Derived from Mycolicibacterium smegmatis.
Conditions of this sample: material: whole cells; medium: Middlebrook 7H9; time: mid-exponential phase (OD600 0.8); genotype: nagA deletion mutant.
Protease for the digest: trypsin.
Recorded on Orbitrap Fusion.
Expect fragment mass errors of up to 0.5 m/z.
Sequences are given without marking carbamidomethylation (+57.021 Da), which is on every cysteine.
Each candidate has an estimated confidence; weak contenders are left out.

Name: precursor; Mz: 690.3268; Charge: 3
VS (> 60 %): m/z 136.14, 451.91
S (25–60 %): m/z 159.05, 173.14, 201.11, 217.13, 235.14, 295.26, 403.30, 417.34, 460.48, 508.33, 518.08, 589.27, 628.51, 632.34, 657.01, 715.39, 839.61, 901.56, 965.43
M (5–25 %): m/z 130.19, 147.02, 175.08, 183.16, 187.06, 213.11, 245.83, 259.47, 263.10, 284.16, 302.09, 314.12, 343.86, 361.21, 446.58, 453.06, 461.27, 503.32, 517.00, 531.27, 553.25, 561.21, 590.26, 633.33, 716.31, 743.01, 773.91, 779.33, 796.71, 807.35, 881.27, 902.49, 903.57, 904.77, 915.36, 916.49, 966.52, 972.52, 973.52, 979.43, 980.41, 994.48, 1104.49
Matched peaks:
- y1 +R, 175.08
- y3 +GE, 361.21
- y5 +AV, 531.27
- y6 +T, 632.34
- y7 +M(ox), 779.33
- y8 +W, 965.43
- b6, 589.27
- b6^2, 295.26
- b7^2 +P, 343.86
- b8^2 +F, 417.34
- b11 +SLA, 1104.49
- b11^2, 553.25
- b9-H2O^2, 451.91
- b10-H2O^2, 508.33
- a6, 561.21
- b9^2 or y4, 460.48
- imm W, 159.05
- b6 isotope, 590.26
- y6 isotope, 633.33
Sequence: HEGGHAPFSLAWM(ox)TAVGER
Estimated confidence: 0.99
PTMs: oxidation on M13; Theoretical neutral mass: 2067.9585 Da; Precursor error: +0.0 ppm; Matched intensity: 37%; Backbone bonds with an ion: 9 of 18; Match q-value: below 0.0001; Source protein: F420-dependent glucose-6-phosphate dehydrogenase (fgd, A0QQJ4); Position in protein: 46-64; Taxon: Mycolicibacterium smegmatis; Measured neutral mass: 2067.959 Da; Stretches of unproven order: H1-A6, S9-A11, A15-V16, G17-E18